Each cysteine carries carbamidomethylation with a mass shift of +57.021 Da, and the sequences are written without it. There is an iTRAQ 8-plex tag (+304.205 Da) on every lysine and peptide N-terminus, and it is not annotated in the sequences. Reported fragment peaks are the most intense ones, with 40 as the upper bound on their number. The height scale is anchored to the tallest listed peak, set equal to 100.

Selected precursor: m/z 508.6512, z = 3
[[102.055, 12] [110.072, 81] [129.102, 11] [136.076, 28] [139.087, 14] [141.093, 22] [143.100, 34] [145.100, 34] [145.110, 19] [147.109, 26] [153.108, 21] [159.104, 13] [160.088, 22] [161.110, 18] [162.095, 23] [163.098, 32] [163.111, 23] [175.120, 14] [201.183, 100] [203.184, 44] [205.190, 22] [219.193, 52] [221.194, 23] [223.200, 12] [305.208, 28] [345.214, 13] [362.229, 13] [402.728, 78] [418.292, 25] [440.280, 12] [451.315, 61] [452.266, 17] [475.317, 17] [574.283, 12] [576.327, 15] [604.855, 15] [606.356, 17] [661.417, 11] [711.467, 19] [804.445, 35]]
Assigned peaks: y1 at 451.315 | b3++ at 345.214 | b4 at 804.445 | b4++ at 402.728 | b5++ at 452.266 | immonium E at 102.055
Assignment: RVEDVLGK
ID confidence: highly likely
Mods: only the fixed ones
Chemical formula: C53[13C]14H118N18[15N]2O19
Calculated monoisotopic mass: 1522.9293 Da
Precursor mass error: +1.7 ppm
Bond coverage: 4 of 7
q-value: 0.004
Species: Homo sapiens
Observed mass: 1522.932 Da

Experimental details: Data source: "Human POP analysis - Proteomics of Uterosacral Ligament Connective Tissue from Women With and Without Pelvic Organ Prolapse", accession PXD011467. The sample material stems from Homo sapiens. Experimental condition: material: uterosacral ligament connective tissue. Digestion enzyme: trypsin. Spectrometer: Q Exactive.